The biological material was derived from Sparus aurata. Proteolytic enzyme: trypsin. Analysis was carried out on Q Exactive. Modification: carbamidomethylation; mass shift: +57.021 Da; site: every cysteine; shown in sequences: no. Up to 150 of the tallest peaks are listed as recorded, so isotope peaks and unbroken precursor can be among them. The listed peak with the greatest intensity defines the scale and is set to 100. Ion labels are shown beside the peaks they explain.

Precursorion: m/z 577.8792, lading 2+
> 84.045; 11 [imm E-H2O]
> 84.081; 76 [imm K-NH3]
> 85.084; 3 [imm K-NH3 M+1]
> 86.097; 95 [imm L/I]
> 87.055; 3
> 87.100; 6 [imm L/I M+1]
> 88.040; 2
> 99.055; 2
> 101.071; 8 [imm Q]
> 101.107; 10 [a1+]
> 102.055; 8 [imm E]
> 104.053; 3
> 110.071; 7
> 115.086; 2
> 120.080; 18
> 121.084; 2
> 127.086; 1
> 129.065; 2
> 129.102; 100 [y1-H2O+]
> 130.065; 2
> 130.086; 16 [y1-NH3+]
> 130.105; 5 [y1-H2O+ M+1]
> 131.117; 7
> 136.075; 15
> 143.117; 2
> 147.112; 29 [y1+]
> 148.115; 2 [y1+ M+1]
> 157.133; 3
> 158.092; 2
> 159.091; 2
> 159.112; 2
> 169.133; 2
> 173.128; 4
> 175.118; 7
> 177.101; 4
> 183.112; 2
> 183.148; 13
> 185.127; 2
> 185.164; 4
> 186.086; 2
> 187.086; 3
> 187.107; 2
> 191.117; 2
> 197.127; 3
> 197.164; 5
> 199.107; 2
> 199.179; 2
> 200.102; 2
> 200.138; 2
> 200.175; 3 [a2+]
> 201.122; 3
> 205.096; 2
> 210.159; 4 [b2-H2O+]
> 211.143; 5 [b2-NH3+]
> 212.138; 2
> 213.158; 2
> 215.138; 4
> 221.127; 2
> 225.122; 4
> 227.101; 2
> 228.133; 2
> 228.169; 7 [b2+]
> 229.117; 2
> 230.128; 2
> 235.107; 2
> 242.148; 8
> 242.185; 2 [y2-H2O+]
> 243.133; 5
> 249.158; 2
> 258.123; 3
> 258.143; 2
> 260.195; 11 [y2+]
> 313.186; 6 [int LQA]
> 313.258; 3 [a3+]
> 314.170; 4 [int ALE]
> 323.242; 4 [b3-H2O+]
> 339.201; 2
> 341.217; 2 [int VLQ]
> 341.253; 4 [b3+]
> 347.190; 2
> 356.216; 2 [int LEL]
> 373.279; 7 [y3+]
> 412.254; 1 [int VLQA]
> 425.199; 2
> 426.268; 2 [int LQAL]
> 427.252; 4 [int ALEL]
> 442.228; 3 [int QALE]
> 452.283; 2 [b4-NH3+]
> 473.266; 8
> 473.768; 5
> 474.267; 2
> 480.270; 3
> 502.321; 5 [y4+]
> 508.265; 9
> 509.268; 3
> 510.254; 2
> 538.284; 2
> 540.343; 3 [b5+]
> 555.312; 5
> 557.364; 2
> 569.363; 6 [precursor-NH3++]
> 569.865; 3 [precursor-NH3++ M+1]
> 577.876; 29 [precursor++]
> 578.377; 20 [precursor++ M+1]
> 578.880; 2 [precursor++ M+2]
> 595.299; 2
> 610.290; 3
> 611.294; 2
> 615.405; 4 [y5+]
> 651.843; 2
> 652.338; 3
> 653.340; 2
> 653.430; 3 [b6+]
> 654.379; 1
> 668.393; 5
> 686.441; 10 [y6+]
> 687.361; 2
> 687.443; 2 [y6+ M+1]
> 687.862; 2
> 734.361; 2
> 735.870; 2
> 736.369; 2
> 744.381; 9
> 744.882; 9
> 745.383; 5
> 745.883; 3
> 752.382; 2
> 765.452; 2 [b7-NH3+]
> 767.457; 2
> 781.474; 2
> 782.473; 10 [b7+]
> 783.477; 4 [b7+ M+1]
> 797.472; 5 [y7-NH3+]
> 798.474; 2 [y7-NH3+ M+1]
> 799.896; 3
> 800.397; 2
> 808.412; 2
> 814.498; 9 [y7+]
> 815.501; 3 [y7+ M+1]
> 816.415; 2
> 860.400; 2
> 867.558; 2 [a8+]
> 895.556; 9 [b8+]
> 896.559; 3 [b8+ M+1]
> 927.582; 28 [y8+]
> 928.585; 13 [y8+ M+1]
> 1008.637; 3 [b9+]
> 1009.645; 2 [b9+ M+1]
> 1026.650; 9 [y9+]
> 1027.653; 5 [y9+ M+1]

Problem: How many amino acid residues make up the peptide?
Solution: A total of 10 residues.

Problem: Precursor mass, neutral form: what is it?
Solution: By the relation M = (m/z − 1.00728) × 2, M is 1153.744 Da.

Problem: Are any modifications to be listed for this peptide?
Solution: None.

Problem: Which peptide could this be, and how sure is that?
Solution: KVLQALELLK
Certainty: firm
Runners-up: none

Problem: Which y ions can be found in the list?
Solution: y1, y2, y3, y4, y5, y6, y7, y8 and y9.

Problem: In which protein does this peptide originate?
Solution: Small ribosomal subunit protein eS19 (rps19, A0A671WK83), residues 102 to 111.

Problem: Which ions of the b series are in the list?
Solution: b2, b3, b5, b6, b7, b8 and b9.

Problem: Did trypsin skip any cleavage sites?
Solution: 1 skipped, after K1.